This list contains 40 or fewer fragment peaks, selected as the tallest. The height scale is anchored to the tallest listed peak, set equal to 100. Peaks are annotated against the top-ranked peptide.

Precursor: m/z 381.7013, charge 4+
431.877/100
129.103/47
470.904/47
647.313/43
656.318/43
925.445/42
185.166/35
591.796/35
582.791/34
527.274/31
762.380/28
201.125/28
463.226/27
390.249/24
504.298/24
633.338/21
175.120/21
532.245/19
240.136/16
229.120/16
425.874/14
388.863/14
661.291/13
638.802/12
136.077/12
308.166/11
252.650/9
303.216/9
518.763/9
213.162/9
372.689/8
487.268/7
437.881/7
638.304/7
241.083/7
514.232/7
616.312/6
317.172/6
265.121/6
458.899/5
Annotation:
175.120 y1
303.216 y2
390.249 y3
504.298 y4
252.650 y4²⁺
633.338 y5
317.172 y5²⁺
762.380 y6
925.445 y7
463.226 y7²⁺
527.274 y8²⁺
591.796 y9²⁺
656.318 y10²⁺
437.881 y10³⁺
470.904 y11³⁺
213.162 b2
487.268 y4-NH3
616.312 y5-NH3
308.166 y5-H2O²⁺
372.689 y6-H2O²⁺
518.763 y8-NH3²⁺
582.791 y9-H2O²⁺
647.313 y10-H2O²⁺
185.166 a2
201.125 int VE-CO
229.120 int VE
136.077 immonium Y
Candidate peptides:
1. IVEEKYEENSKR | 99%
Modifications: none
Theoretical neutral mass: 1522.7627 Da
Precursor mass error: +8.7 ppm
Matched intensity: 69%
From protein: Serine/threonine-protein kinase Nek11 (NEK11, Q8NG66)
Residues: 363-374
Observed mass: 1522.776 Da
Order not shown by the fragments: none

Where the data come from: The sample was taken from Homo sapiens. The digesting enzyme was trypsin. Note that fragmentation was by HCD.